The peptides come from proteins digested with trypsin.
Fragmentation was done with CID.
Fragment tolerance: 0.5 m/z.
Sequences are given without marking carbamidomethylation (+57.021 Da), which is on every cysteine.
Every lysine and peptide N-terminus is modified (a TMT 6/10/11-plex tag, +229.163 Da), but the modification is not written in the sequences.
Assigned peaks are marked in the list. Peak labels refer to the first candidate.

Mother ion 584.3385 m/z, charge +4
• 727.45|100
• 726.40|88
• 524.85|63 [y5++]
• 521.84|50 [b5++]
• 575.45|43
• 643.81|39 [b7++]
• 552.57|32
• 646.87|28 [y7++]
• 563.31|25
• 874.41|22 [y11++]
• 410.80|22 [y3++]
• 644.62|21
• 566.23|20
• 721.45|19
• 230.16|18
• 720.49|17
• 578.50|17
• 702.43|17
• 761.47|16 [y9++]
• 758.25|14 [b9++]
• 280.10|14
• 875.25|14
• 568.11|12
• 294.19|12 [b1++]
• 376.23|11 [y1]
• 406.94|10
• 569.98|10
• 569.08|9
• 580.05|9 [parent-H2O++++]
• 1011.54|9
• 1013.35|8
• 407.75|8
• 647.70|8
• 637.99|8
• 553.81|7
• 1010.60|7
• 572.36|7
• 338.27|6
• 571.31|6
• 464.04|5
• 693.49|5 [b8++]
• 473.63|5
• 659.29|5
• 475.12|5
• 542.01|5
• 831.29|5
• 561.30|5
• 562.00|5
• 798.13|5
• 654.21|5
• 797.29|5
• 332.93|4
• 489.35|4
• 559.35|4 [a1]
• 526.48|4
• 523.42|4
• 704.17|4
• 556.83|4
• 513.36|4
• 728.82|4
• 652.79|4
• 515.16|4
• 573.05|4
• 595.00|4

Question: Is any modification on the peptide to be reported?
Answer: No, none to report.

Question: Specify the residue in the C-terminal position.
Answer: Lysine, i.e. K.

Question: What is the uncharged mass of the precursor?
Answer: 2333.325 Da, which is the difference m/z − 1.00728 multiplied by 4.

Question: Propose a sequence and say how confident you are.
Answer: KPENDEDVESKK
Probability correct: 0.99

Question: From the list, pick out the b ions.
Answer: b1, b5, b7, b8 and b9.

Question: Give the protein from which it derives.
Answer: Zinc transporter ZIP6 (Slc39a6, Q8C145, Mus musculus), residues 467 to 478.

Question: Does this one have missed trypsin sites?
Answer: Count: 1. Location: after K11.